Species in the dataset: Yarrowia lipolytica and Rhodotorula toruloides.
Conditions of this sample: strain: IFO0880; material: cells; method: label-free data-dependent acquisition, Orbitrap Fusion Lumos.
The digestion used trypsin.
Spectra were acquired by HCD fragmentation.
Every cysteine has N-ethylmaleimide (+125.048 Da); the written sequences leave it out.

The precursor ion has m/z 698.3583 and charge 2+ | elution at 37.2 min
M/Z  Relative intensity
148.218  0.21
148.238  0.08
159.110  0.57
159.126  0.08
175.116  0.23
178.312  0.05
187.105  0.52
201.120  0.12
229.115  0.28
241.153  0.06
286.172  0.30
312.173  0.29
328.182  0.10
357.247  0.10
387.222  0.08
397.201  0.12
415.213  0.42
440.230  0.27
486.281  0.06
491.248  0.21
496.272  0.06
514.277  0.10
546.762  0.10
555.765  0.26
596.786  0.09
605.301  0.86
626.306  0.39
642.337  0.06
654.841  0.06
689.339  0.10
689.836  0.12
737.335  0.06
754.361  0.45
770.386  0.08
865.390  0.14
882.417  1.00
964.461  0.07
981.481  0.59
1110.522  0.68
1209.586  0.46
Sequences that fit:
#1 SVVEVQQWQHR: 0.99
PTMs: none | Elemental formula: C61H94N20O18 | Precursor error: -2.5 ppm | Cleavages seen: 10 of 10 | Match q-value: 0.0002 | Protein: amidase (FGENESH: predicted gene_2.227, A0A0K3C979) | Precursor neutral mass: 1394.702 Da
Fragment assignments:
| m/z | ion |
|---|---|
| 175.116 | y1+ |
| 312.173 | y2+ |
| 440.230 | y3+ |
| 626.306 | y4+ |
| 754.361 | y5+ |
| 882.417 | y6+ |
| 981.481 | y7+ |
| 491.248 | y7++ |
| 1110.522 | y8+ |
| 555.765 | y8++ |
| 1209.586 | y9+ |
| 605.301 | y9++ |
| 654.841 | y10++ |
| 187.105 | b2+ |
| 286.172 | b3+ |
| 415.213 | b4+ |
| 514.277 | b5+ |
| 642.337 | b6+ |
| 770.386 | b7+ |
| 737.335 | y5-NH3+ |
| 865.390 | y6-NH3+ |
| 964.461 | y7-NH3+ |
| 546.762 | y8-H2O++ |
| 596.786 | y9-NH3++ |
| 397.201 | b4-H2O+ |
| 496.272 | b5-H2O+ |
| 159.110 | a2+ |
| 486.281 | a5+ |
| 689.339 | precursor-H2O++ |
| 689.836 | precursor-NH3++ |
| 201.120 | VE-CO internal |
| 229.115 | VE internal |
| 328.182 | VVE internal |